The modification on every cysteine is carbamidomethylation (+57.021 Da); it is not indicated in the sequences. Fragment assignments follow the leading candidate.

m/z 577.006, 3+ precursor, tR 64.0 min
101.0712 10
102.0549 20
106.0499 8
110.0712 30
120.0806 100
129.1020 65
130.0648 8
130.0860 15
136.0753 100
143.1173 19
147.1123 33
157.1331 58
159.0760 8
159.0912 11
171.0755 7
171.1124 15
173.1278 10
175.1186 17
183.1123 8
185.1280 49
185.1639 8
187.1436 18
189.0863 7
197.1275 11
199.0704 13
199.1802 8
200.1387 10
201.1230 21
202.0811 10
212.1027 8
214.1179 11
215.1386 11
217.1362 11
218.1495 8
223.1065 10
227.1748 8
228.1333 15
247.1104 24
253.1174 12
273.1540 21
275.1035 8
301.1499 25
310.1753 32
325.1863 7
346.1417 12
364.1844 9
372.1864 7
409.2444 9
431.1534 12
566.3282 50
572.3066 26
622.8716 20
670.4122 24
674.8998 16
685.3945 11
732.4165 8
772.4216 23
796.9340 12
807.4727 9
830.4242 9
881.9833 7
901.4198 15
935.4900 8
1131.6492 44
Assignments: y1 (147.1123) | y2 (218.1495) | y6 (670.4122) | y7 (807.4727) | y10 (1131.6492) | y10^2 (566.3282) | y11^2 (622.8716) | b2 (185.1280) | y1-18 (129.1020) | y1-17 (130.0860) | y2-18 (200.1387) | y2-17 (201.1230) | a2 (157.1331) | internal-SGG (202.0811) | internal-GGV (214.1179) | internal-SGGV (301.1499) | internal-LPN (325.1863) | E immonium (102.0549) | H immonium (110.0712)
Candidate: IASGGVLPNIHPELLAK - 0.90
Share of listed intensity explained: 41% | From protein: Core histone macro-H2A.1 (MACROH2A1, O75367) | Protein's organism: Homo sapiens

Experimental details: Taxon: Homo sapiens. Conditions of this sample: material: cells; treatment: bait: FLAG-S-USP46; extract: tandem affinity purification (anti-FLAG then S-protein). The peptides result from digestion with trypsin. Data were collected with HCD fragmentation on Q Exactive.